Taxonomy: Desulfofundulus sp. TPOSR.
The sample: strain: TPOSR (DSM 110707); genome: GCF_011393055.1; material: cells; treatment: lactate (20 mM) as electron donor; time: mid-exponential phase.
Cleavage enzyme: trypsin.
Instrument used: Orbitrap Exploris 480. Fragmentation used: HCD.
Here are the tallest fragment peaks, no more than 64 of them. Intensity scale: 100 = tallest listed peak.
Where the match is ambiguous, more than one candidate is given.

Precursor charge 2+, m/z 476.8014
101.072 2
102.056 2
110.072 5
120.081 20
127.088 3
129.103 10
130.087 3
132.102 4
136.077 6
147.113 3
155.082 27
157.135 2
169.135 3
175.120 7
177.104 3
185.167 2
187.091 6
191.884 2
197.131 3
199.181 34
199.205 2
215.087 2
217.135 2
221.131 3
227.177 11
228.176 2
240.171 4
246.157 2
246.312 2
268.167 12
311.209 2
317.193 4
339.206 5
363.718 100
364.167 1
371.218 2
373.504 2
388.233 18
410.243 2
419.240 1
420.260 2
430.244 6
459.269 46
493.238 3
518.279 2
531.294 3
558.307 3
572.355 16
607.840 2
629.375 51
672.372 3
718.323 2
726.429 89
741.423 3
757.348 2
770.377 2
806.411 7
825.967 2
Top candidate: ILPGIAAAAR (confidence 0.99)
Modified residues: none; Monoisotopic mass: 951.5866 Da; Error: +1.8 ppm; Matched intensity: 75%; Observed mass: 951.588 Da; Stretches of unproven order: none
Labelled peaks: y1 at 175.120 | y2 at 246.157 | y3 at 317.193 | y4 at 388.233 | y5 at 459.269 | y6 at 572.355 | y7 at 629.375 | y8 at 726.429 | y8^2 at 363.718 | y9^2 at 420.260 | b2 at 227.177 | a2 at 199.181 | int PG-CO at 127.088 | int PG at 155.082 | int LPG at 268.167 | int PGIA at 339.206 | int PGIAA at 410.243